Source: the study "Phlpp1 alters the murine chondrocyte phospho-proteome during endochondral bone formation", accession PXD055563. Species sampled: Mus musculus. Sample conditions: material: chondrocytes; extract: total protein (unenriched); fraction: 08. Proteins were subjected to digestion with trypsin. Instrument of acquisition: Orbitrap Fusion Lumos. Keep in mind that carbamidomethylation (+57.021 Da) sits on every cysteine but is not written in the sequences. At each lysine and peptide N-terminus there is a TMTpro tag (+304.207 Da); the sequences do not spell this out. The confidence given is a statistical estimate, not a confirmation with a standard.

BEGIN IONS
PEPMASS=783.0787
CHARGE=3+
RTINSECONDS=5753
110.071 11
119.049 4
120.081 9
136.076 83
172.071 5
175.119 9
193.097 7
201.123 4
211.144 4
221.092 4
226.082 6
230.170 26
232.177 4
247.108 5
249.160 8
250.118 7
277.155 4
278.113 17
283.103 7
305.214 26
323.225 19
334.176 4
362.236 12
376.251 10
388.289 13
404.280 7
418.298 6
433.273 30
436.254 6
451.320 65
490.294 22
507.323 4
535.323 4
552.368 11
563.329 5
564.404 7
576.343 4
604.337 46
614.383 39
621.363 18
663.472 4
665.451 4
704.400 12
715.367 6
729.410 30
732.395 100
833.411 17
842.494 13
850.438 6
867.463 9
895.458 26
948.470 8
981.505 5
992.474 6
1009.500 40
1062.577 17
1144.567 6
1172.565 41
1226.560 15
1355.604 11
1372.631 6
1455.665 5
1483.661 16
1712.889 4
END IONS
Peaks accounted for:
m/z 451.320: y1
m/z 614.383: y2
m/z 729.410: y3
m/z 842.494: y4
m/z 1062.577: y6
m/z 362.236: b1
m/z 433.273: b2
m/z 490.294: b3
m/z 604.337: b4
m/z 732.395: b5
m/z 895.458: b6
m/z 1009.500: b7
m/z 1172.565: b8
m/z 715.367: b5-NH3
m/z 992.474: b7-NH3
m/z 576.343: a4
m/z 704.400: a5
m/z 867.463: a6
m/z 981.505: a7
m/z 1144.567: a8
m/z 172.071: internal GN
m/z 193.097: internal GY-CO
m/z 221.092: internal GY
m/z 249.160: internal YI-CO
m/z 250.118: internal YN-CO
m/z 277.155: internal YI
m/z 278.113: internal YN
m/z 334.176: internal YIG
m/z 136.076: imm Y
m/z 305.214: tag ion
Peptide matches: {"GAGNQYNYIGYLDYK": "almost certain, 99%"}
Molecular formula: C96[13C]14H161N21[15N]4O31; Calculated monoisotopic mass: 2346.2141 Da; Bonds covered: 13 of 14; Taxon: Mus musculus; Neutral mass: 2346.214 Da